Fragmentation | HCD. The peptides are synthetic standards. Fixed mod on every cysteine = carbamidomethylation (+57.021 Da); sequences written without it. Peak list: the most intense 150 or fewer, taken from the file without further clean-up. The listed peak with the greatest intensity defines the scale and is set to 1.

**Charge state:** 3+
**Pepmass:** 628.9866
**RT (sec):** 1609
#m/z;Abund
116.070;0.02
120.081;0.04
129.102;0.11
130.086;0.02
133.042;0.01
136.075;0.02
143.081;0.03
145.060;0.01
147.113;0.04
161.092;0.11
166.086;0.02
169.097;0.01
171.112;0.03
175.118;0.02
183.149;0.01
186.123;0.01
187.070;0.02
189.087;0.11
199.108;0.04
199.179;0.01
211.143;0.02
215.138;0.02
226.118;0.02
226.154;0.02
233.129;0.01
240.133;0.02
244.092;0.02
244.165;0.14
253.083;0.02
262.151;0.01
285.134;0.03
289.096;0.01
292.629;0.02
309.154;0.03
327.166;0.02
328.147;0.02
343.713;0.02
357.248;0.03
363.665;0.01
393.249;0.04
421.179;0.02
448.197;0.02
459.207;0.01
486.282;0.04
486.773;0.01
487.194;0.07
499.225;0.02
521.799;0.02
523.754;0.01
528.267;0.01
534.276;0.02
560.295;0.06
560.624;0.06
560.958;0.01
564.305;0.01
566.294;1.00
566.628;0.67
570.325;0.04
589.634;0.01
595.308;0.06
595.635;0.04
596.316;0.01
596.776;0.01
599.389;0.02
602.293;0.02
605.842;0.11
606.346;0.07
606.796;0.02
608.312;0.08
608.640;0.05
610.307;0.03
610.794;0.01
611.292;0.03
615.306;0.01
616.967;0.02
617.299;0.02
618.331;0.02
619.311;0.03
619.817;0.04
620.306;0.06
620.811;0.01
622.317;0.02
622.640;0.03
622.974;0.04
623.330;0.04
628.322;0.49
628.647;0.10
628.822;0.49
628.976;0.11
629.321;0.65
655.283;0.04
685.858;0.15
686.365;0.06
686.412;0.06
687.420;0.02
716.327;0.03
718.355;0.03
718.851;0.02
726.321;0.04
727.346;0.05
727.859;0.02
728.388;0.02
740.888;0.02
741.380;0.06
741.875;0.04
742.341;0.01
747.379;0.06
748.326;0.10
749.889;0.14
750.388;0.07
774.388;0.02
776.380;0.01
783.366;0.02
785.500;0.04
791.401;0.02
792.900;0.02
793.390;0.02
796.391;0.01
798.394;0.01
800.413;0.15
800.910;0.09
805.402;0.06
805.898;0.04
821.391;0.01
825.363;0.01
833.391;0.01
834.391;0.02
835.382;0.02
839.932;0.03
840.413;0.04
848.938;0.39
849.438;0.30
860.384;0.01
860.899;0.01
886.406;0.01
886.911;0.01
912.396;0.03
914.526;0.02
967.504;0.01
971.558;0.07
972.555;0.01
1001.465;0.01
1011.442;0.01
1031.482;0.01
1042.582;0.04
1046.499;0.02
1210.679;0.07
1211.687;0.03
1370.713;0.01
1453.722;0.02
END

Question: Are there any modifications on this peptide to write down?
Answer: None to report.

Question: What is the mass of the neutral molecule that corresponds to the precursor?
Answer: It is 1883.938 Da, since (m/z − 1.00728) × 3 gives that value.

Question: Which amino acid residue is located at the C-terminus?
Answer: Lysine, symbol K.

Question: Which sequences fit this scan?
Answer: TSPTQCPAAGEVSNKLPK - 0.99

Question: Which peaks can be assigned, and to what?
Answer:
* 566.29 = y16+++
* 566.63 = y16+++ iso1
* 848.94 = y16++
* 849.44 = y16++ iso1
* 800.41 = y15++
* 685.86 = y13++
* 749.89 = y14++
* 244.17 = y2+
* 129.10 = y1-H2O+
* 189.09 = b2+
* 161.09 = a2+
* 605.84 = y12++
* 800.91 = y15++ iso1
* 750.39 = y14++ iso1
* 487.19 = PTQC internal
* 971.56 = y9+
* 606.35 = y12++ iso1
* 1210.68 = y12+
* 741.38 = y14-NH3++
* 595.31 = y17+++
* 686.41 = y6+
* 686.37 = y13++ iso1
* 1042.58 = y10+
* 840.41 = y16-NH3++
* 147.11 = y1+
* 741.88 = y14-NH3++ iso1
* 393.25 = y7++
* 655.28 = PTQCPA internal
* 486.28 = y9++
* 309.15 = PTQ-H2O internal
* 839.93 = y16-H2O++
* 1211.69 = y12+ iso1
* 357.25 = y3+
* 599.39 = y5+
* 521.80 = y10++
* 740.89 = y14-H2O++
* 226.15 = y2-H2O+
* 327.17 = PTQ internal
* 240.13 = PAA internal
* 914.53 = y8+
* 687.42 = y6+ iso1
* 791.40 = y15-H2O++
* 343.71 = y6++
* 130.09 = y1-NH3+
* 825.36 = b8-H2O+
* 133.04 = C(cam) immonium
* 972.56 = y9+ iso1
* 821.39 = b16++
* 1370.71 = y13+